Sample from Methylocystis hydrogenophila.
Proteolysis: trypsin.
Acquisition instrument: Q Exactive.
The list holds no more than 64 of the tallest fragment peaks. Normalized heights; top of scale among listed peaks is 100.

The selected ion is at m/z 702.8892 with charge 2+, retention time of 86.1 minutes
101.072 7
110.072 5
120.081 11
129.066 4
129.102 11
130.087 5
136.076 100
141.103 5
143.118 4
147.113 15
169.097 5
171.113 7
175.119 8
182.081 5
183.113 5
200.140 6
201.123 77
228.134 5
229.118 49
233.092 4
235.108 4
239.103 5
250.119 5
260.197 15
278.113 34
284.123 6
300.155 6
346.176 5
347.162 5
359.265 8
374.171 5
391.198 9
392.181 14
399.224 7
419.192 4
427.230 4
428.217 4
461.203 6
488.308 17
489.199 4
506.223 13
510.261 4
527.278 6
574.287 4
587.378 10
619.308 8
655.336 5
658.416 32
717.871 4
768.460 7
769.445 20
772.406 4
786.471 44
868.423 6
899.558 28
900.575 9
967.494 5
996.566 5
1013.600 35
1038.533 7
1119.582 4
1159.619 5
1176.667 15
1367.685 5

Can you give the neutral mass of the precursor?
Using (m/z − 1.00728) × 2, the mass is 1403.764 Da.

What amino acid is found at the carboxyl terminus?
Lysine, symbol K.

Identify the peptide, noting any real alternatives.
1. DLYNIQAVEVLK, almost certain

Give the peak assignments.
Imm-Q at 101.072, y1-18 at 129.102, y1-17 at 130.087, Imm-Y at 136.076, int. AV-28 at 143.118, y1 at 147.113, int. AV at 171.113, int. NI-28 at 200.140, a2 at 201.123, int. NI at 228.134, b2 at 229.118, int. YN-28 at 250.119, y2 at 260.197, int. YN at 278.113, int. AVE at 300.155, y3 at 359.265, b3-18 at 374.171, int. LYN at 391.198, b3 at 392.181, int. AVEV at 399.224, int. NIQA at 427.230, int. QAVE at 428.217, y4 at 488.308, b4-17 at 489.199, b4 at 506.223, y5 at 587.378, b5 at 619.308, y6 at 658.416, y7-18 at 768.460, y7-17 at 769.445, y7 at 786.471, y8 at 899.558, y9-17 at 996.566, y9 at 1013.600, y10 at 1176.667

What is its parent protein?
Ligand-gated channel (bfrE, A0A9W6LS83, Methylocystis echinoides), residues 187 to 198 (other genes whose proteins hold it: 2).

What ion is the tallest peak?
The signal at m/z 136.076 corresponds to Imm-Y, namely the immonium ion of tyrosine.

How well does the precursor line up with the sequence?
-1.6 ppm, based on a calculated m/z of 702.8903.